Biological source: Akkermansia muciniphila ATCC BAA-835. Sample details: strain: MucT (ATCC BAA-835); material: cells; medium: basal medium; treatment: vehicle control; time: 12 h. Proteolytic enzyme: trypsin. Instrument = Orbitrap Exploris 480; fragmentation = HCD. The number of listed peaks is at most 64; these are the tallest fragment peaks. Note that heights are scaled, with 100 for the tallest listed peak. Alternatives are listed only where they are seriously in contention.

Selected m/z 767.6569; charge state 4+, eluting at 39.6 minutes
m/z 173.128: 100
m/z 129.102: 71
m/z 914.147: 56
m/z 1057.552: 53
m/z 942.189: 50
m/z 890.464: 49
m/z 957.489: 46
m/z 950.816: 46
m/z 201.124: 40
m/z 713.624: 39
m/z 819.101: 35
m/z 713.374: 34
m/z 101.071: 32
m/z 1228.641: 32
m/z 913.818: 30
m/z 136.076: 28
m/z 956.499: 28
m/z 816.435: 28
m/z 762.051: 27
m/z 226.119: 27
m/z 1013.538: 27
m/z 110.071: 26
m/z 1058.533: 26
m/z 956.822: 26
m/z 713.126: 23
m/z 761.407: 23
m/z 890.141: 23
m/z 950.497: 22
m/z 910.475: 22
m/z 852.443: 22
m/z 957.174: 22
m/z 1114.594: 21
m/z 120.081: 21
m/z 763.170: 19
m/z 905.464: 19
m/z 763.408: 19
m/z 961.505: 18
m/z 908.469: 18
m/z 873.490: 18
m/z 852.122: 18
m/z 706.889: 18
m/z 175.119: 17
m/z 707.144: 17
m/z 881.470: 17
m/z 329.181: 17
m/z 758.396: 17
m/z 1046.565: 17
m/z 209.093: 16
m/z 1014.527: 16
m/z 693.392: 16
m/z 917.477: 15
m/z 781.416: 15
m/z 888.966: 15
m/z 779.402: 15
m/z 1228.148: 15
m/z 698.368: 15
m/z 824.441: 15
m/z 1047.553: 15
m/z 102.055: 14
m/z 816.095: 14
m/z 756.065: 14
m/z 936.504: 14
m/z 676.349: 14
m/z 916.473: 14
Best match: TVQANVNNISLHEFDNTRLAEVISGGLR
Est. probability: 0.90
Error: +4.5 ppm
Protein: Uncharacterized protein (Amuc_0520, B2UNY8)
Protein positions: 203-230
Measured neutral mass: 3066.598 Da
Order not fixed by the main ion series: T1-V2, N7-I9, F14-D15, N16-G25, G26-L27
Labelled peaks:
y1: 175.12
y13++: 693.39
y15++: 824.44
y16++: 888.97
y17++: 957.49
y18+++: 676.35
y19++: 1057.55
y22++: 1228.15
y22+++: 819.10
y23+++: 852.12
y24+++: 890.14
y25+++: 913.82
y26+++: 956.50
b2: 201.12
b3: 329.18
b25+++: 908.47
b9-H2O: 936.50
a2: 173.13
precursor-NH3++++: 763.41
immonium Q: 101.07
immonium E: 102.06
immonium H: 110.07
immonium F: 120.08
y25+++ isotope: 914.15
y22++ isotope: 1228.64